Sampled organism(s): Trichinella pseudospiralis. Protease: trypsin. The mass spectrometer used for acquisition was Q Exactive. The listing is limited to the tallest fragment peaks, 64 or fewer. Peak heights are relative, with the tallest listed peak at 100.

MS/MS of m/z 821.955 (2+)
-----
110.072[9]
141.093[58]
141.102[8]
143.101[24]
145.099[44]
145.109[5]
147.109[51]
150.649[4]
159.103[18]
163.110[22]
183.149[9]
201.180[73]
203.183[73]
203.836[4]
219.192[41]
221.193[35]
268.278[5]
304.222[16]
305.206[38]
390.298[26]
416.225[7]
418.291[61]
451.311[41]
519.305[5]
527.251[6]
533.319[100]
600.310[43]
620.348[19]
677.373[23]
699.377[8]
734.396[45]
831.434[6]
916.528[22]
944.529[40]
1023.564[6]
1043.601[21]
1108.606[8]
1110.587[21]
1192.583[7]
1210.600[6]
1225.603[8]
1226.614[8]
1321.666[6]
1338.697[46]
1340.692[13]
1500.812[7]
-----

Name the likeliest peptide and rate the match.
[iTRAQ8plex]-IDSGGPLVC[Methylthio]K[iTRAQ8plex]
Confidence: 99%

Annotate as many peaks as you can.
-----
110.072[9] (?)
141.093[58] (?)
141.102[8] (?)
143.101[24] (?)
145.099[44] (?)
145.109[5] (?)
147.109[51] (?)
150.649[4] (?)
159.103[18] (?)
163.110[22] (?)
183.149[9] (?)
201.180[73] (?)
203.183[73] (?)
203.836[4] (?)
219.192[41] (?)
221.193[35] (?)
268.278[5] (?)
304.222[16] (?)
305.206[38] (?)
390.298[26] (a_1+)
416.225[7] (?)
418.291[61] (b_1+)
451.311[41] (y_1+)
519.305[5] (?)
527.251[6] (?)
533.319[100] (b_2+)
600.310[43] (y_2+)
620.348[19] (b_3+)
677.373[23] (b_4+)
699.377[8] (y_3+)
734.396[45] (b_5+)
831.434[6] (b_6+)
916.528[22] (a_7+)
944.529[40] (b_7+)
1023.564[6] (y_7+)
1043.601[21] (b_8+)
1108.606[8] (?)
1110.587[21] (y_8+)
1192.583[7] (b_9+)
1210.600[6] (?)
1225.603[8] (y_9+)
1226.614[8] (y_9+ M+1)
1321.666[6] (?)
1338.697[46] (?)
1340.692[13] (?)
1500.812[7] (?)
-----

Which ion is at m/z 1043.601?
m/z 1043.601 is due to b_8+, that is, the first 8 residues (IDSGGPLV), charge 1+.

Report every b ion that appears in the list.
b1, b2, b3, b4, b5, b6, b7, b8 and b9.